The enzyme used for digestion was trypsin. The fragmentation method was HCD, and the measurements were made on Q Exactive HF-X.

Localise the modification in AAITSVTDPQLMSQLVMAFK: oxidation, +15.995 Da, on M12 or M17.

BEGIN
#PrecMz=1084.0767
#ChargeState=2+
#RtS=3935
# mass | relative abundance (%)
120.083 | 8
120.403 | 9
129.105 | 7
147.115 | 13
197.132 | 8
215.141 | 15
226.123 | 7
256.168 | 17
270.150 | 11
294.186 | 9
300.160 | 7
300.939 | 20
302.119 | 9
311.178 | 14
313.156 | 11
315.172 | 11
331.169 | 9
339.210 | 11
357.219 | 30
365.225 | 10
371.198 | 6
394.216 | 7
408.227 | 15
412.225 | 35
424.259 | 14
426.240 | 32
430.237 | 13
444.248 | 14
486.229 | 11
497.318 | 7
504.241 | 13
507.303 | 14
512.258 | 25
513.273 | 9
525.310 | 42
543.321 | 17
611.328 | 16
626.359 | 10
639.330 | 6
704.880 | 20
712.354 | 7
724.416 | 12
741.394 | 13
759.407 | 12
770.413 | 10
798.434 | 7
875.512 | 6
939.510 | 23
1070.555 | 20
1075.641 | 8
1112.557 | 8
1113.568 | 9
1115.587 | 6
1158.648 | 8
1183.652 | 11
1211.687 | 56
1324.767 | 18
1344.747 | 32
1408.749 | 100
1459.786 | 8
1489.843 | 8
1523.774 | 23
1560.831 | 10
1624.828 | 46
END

ion(s): y4 at 512.258, y5 at 611.328 and y8 at 939.510 | fits: M17 | does not fit: M12. Answer: M17 (AAITSVTDPQLMSQLVM(ox)AFK).

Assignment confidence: confident, 99%
Fragment annotation: 147.115: y1, 294.186: y2, 365.225: y3, 512.258: y4, 611.328: y5, 724.416: y6, 939.510: y8, 1070.555: y9, 1183.652: y10, 1408.749: y12, 704.880: y12^2, 1523.774: y13, 1624.828: y14, 256.168: b3, 357.219: b4, 444.248: b5, 543.321: b6, 759.407: b8, 129.105: y1-18, 875.512: y8-64, 1344.747: y12-64, 1459.786: y13-64, 1560.831: y14-64, 339.210: b4-18, 426.240: b5-18, 525.310: b6-18, 626.359: b7-18, 741.394: b8-18, 197.132: int. IT-18, 215.141: int. IT, 226.123: int. PQ, 120.083: imm(F)